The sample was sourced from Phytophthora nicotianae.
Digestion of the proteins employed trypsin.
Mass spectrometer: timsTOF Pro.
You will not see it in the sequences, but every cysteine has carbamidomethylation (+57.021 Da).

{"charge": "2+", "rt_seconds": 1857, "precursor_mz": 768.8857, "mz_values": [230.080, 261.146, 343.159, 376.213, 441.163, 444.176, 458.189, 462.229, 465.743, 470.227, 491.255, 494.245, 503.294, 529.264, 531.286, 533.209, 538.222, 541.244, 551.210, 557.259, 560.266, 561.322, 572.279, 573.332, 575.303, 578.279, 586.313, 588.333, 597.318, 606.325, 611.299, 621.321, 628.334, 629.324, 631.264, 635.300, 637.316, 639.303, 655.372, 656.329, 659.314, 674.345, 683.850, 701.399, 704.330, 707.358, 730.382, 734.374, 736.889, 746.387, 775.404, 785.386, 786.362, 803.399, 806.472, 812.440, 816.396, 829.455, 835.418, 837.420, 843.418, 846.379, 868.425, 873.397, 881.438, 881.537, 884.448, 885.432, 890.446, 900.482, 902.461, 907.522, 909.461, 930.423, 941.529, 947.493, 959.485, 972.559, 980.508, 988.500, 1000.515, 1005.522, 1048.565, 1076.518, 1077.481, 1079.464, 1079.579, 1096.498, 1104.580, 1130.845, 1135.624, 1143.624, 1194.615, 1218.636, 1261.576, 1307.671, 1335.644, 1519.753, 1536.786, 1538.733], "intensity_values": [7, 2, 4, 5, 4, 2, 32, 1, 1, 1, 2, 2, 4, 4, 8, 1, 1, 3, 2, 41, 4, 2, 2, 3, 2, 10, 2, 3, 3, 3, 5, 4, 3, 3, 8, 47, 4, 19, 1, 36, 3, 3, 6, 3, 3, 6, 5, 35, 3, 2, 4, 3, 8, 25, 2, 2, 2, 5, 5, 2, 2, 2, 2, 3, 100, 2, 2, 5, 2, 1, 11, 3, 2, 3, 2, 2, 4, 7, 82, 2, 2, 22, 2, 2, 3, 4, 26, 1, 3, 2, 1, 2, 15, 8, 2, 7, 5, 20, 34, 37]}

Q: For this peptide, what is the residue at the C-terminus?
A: Lysine [K].

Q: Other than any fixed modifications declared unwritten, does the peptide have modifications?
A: The answer is no.

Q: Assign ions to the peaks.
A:
230.080 b2
343.159 b3
376.213 y4
441.163 b4-NH3
458.189 b4
491.255 y5
529.264 a5
531.286 y11-H2O 2+
557.259 b5
560.266 y6-H2O
578.279 y6
628.334 a6
635.300 y7
639.303 b6-NH3
656.329 b6
734.374 y8
775.404 a7
785.386 b7-H2O
786.362 b7-NH3
803.399 b7
881.438 y9
884.448 b8-H2O
885.432 b8-NH3
902.461 b8
959.485 b9
980.508 y10
1079.579 y11
1194.615 y12
1307.671 y13

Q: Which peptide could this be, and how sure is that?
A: DNLDVVFVGSDASAK (confidence 0.99)

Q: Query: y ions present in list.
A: y4, y5, y6, y7, y8, y9, y10, y11, y12 and y13.

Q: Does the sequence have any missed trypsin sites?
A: No missed sites.

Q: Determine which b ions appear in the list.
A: b2, b3, b4, b5, b6, b7, b8 and b9.

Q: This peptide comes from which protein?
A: Thioredoxin domain-containing protein (L914_18881, W2I005), residues 92 to 106; it is shared, with other genes numbering 1.